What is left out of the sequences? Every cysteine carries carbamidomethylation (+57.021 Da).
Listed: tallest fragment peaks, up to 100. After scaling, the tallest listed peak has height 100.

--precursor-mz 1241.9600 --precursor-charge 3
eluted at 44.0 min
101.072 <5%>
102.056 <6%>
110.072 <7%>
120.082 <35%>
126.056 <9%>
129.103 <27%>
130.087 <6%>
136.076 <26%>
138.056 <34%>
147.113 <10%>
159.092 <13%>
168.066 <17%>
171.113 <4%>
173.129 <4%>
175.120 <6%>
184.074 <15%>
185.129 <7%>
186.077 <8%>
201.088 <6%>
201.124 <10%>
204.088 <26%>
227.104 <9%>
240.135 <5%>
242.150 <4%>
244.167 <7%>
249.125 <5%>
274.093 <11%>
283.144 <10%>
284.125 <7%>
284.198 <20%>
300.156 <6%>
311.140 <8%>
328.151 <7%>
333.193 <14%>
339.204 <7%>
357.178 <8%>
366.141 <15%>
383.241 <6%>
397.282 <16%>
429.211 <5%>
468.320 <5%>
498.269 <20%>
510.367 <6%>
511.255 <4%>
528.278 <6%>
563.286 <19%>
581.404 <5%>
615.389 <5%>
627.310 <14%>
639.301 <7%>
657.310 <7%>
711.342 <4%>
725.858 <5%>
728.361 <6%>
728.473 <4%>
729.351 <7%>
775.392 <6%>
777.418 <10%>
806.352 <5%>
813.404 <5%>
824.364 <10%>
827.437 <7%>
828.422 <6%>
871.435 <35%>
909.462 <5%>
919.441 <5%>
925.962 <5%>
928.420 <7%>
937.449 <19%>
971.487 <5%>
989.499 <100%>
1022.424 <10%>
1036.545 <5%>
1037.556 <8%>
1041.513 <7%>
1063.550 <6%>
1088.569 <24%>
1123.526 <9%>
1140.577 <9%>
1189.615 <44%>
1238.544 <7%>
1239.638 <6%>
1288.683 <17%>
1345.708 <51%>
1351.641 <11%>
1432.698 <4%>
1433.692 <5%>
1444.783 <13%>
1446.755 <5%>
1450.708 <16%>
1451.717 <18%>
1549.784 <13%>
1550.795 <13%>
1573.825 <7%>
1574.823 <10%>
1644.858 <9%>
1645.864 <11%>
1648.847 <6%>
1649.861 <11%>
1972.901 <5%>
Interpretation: YFPETWIWELVAVN[+0.9840]SSGVAEVGVTVPDTITEWK - strong, 85%; or YFPETWIWELVAVNSSGVAEVGVTVPDTITEWK via the M+1 peak - very weak, 15%
The 1 Da shift has two readings: isotope or deamidation.
Modifications: deamidation on N14
Calculated mass: 3722.8396 Da
Precursor mass error: +5.0 ppm
From protein: Pregnancy zone protein (PZP, P20742)
Protein's organism: Homo sapiens
Fragment assignments for the first candidate:
102.06  Imm-E
120.08  Imm-F
129.10  y1-18
130.09  y1-17
136.08  Imm-Y
147.11  y1
159.09  Imm-W
171.11  VA internal
173.13  VT-28 internal
201.09  AE internal
201.12  VT internal
227.10  PE internal
283.14  a2
284.20  LVA internal
300.16  VAE internal
311.14  b2
328.15  PET internal
333.19  y2
357.18  GVAE internal
563.29  y4
657.31  PDTITE internal
777.42  y6
806.35  b6-18
824.36  b6
919.44  b7-18
937.45  b7
971.49  y8-18
989.50  y8
1088.57  y9
1123.53  b8
1189.62  y10
1288.68  y11
1345.71  y12
1444.78  y13
1573.83  y14
1574.82  y14 iso1
1644.86  y15
1645.86  y15 iso1

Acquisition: The sample was prepared from Homo sapiens. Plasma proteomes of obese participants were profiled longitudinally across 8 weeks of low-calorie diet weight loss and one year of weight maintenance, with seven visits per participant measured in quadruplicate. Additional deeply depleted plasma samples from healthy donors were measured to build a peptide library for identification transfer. Sample conditions: material: blood plasma; clinical group: obesity; extract: undepleted plasma digest. Fragmented using HCD.